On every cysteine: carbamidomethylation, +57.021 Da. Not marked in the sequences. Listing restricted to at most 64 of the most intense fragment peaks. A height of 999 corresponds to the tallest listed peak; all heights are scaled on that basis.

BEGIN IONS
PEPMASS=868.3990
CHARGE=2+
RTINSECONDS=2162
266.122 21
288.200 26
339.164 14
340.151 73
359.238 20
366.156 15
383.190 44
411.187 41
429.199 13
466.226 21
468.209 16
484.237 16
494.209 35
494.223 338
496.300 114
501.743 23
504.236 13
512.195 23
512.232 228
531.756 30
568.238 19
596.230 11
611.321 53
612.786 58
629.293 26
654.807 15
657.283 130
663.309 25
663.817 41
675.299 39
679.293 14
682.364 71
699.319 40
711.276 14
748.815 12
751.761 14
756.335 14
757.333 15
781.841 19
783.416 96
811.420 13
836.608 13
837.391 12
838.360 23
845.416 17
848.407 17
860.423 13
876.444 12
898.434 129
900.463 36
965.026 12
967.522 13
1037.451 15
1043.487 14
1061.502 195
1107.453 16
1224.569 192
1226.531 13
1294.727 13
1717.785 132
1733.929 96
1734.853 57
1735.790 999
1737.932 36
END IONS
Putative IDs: {"[-17.0265]-QLDATYYDTADHALR": "99%"}
PTMs: cyclisation to pyroglutamate on the N-terminus; Elemental formula: C76H110N20O27; Calculated mass: 1734.7849 Da; Bond coverage: 12 of 14; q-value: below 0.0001; Protein match: Triphosphate tunnel metalloenzyme family protein (CCNA_03637, A0A0H3CDM4); Protein positions: 49-63; Order not fixed by the main ion series: Q1-L2, L14-R15
Peak assignments: 288.200 = y2 | 359.238 = y3 | 496.300 = y4 | 611.321 = y5 | 682.364 = y6 | 783.416 = y7 | 898.434 = y8 | 1061.502 = y9 | 1224.569 = y10 | 612.786 = y10^2+ | 663.309 = y11^2+ | 756.335 = y13^2+ | 340.151 = b3 | 411.187 = b4 | 512.232 = b5 | 675.299 = b6 | 838.360 = b7 | 1043.487 = y9-H2O | 494.223 = b5-H2O | 657.283 = b6-H2O | 1107.453 = b10-H2O | 383.190 = a4 | 484.237 = a5 | 1735.790 = parent

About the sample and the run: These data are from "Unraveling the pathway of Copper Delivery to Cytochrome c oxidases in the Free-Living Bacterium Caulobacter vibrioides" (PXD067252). The sample material stems from Caulobacter vibrioides NA1000. Conditions of this sample: strain: NA1000; material: whole cells. Digest: trypsin. Analysis was carried out on timsTOF Pro.